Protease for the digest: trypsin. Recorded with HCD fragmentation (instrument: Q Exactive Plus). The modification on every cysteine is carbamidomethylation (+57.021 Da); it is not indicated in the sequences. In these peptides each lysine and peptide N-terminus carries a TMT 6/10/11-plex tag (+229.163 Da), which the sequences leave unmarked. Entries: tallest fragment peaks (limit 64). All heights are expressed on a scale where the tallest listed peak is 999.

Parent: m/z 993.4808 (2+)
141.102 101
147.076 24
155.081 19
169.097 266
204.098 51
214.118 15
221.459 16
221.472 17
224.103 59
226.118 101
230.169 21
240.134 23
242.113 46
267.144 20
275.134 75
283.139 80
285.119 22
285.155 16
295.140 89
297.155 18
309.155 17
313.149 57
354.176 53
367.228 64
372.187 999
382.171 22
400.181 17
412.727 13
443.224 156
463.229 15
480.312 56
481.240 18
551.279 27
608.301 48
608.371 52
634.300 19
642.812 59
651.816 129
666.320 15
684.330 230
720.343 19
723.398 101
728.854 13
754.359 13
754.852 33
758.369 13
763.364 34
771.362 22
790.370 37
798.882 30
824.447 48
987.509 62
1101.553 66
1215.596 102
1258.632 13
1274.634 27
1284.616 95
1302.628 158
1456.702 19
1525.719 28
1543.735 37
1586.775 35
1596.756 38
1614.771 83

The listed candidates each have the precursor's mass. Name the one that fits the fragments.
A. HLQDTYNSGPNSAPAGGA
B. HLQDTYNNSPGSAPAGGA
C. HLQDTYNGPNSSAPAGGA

Answer: B
Series b and y, matched ions: 16 for A, 21 for B and 16 for C.

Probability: 0.99
Peak annotations: 372.19 (y5+) | 169.10 (internal AP) | 684.33 (y9+) | 1302.63 (b9+) | 443.22 (y6+) | 651.82 (b9++) | 1215.60 (b8+) | 226.12 (internal PAG) | 723.40 (b4+) | 141.10 (internal AP-CO) | 1284.62 (b9-H2O+) | 1614.77 (b13+) | 283.14 (internal PAGG) | 275.13 (y4+) | 1101.55 (b7+) | 367.23 (b1+) | 987.51 (b6+) | 224.10 (internal SPG-H2O) | 642.81 (b9-H2O++) | 313.15 (internal PGSA) | 480.31 (b2+) | 608.37 (b3+) | 204.10 (y3+) | 824.45 (b5+) | 242.11 (internal SPG) | 1596.76 (b13-H2O+) | 1543.74 (b12+) | 1586.78 (a13+) | 763.36 (b12-H2O++) | 798.88 (b13-H2O++) | 1525.72 (b12-H2O+) | 1274.63 (a9+) | 147.08 (y2+) | 240.13 (internal APA) | 771.36 (y10+) | 230.17 (cleaved tag) | 155.08 (internal PG) | 720.34 (b11-NH3++) | 1456.70 (b11+) | 297.16 (internal APAG) | 481.24 (internal PGSAPA) | 666.32 (y9-H2O+) | 728.85 (b11++)